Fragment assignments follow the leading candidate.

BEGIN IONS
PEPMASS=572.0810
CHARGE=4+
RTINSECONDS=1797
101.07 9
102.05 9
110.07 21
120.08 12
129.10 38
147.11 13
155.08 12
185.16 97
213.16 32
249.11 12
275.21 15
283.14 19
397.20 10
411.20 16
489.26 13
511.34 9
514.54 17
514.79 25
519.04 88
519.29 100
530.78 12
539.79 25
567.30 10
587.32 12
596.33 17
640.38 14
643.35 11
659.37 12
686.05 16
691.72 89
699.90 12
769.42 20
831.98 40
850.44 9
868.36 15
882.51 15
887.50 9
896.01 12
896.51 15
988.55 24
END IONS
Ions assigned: immonium Q 101.07, immonium E 102.05, immonium H 110.07, y_1-H2O 129.10, y_1 147.11, internal-PG 155.08, a_2 185.16, b_2 213.16, y_2 275.21, internal-PGQ 283.14, internal-PGQQ 411.20, y_4 511.34, y_18++++ 519.04, y_18++++ isotope 519.29, y_5 640.38, y_17+++ 659.37, y_18+++ 691.72, y_6 769.42, y_14++ 831.98, y_7 882.51, y_15-NH3++ 887.50, y_15++ 896.01, y_15++ isotope 896.51, y_17++ 988.55
Candidates, best first:
1) LVPGQQPERIATLLEEHVKK (99%)
Mods: none
Formula: C102H173N29O30
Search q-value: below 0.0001
Source protein: Peptidase M20 (Amuc_1759, B2UMM1)
Organism: Akkermansia muciniphila
Order taken from the database: L1-V2, G4-Q5, P7-L13, H17-V18

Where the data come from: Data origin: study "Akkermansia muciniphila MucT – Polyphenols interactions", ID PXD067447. The biological source of the sample is Akkermansia muciniphila ATCC BAA-835. Sample details: strain: MucT (ATCC BAA-835); material: cells; medium: basal medium; treatment: vehicle control; time: 21 h. Peptides were produced with trypsin as the protease. Instrument used: Orbitrap Exploris 480. Fragmentation used: HCD.